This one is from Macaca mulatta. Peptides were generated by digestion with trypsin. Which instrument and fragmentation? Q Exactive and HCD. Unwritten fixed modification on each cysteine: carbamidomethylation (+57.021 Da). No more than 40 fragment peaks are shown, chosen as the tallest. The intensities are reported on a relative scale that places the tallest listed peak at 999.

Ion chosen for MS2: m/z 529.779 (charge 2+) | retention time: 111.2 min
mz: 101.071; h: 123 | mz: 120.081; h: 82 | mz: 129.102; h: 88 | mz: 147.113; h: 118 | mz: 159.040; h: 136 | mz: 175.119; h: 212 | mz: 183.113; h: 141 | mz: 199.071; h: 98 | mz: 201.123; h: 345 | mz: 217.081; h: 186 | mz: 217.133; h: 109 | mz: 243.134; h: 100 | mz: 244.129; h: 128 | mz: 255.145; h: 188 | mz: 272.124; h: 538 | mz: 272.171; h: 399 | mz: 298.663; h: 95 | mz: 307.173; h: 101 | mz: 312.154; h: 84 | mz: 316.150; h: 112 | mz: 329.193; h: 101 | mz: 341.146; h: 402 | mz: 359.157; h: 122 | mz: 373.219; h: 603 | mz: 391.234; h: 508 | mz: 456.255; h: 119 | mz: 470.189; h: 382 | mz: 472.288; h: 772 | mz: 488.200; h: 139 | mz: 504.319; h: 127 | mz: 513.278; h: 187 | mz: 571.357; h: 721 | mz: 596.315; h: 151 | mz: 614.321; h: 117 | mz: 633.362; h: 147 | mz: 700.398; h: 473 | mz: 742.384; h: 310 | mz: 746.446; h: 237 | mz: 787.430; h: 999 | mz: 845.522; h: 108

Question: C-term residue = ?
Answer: Arginine (R)

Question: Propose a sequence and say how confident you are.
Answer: [Carbamyl]-DISEVVTPR
Certainty: 0.90

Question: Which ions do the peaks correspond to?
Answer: 159.040 is b1, 175.119 is y1, 183.113 is int(IS-H2O), 199.071 is int(SE-H2O), 201.123 is int(IS), 217.081 is int(SE), 244.129 is a2, 255.145 is y2-NH3, 272.124 is b2, 272.171 is y2, 316.150 is int(SEV), 341.146 is b3-H2O, 359.157 is b3, 373.219 is y3, 470.189 is b4-H2O, 472.288 is y4, 488.200 is b4, 571.357 is y5, 700.398 is y6, 787.430 is y7

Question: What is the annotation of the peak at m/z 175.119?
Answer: Assignment for m/z 175.119: y1, i.e. the last residue (R), charge 1+.

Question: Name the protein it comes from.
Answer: Complement C2 (C2, F6YJW2), residues 1172 to 1180 (other genes whose proteins hold it: 1).